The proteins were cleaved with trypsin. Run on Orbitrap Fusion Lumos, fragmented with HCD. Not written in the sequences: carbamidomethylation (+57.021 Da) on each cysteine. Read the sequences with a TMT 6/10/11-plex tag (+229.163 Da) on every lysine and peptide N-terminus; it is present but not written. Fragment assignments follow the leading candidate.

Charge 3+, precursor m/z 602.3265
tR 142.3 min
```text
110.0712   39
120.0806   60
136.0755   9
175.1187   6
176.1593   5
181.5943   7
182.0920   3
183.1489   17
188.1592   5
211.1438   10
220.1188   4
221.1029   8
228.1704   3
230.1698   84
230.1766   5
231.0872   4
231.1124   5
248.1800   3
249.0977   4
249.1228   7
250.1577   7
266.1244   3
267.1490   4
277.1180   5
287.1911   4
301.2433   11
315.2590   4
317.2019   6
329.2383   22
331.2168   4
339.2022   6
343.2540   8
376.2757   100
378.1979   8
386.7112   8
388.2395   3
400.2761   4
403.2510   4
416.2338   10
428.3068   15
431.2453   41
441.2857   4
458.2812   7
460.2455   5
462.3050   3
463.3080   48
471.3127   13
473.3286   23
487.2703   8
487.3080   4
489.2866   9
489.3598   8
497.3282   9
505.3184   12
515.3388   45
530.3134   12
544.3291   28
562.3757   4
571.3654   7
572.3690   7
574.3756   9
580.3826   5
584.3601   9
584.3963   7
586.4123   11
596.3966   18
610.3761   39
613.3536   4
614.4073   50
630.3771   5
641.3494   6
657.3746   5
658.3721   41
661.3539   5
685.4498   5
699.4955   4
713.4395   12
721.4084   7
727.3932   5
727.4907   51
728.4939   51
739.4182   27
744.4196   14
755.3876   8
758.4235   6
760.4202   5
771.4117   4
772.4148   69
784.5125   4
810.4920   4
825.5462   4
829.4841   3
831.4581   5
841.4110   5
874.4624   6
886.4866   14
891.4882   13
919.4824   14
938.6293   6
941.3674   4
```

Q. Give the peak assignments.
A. [(376.28, "y1 +K"), (463.31, "y2 +S"), (610.38, "y3 +F"), (739.42, "y4 +E"), (886.49, "y5 +F"), (317.20, "b1 +S"), (431.25, "b2 +N"), (544.33, "b3 +I"), (658.37, "b4 +N"), (772.41, "b5 +N"), (919.48, "b6 +F"), (721.41, "y4-H2O"), (641.35, "b4-NH3"), (755.39, "b5-NH3"), (403.25, "a2"), (630.38, "a4"), (744.42, "a5"), (891.49, "a6"), (120.08, "Imm-F"), (230.17, "cleaved tag")]

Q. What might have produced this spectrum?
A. SNINNFFEFSK
Certainty: high

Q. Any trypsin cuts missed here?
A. No missed cleavages.

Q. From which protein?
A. Nesprin-2 (SYNE2, A0A8D1RU35), residues 4982 to 4992 (not unique: other genes encoding it, 5).

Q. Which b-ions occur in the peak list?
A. b1, b2, b3, b4, b5 and b6.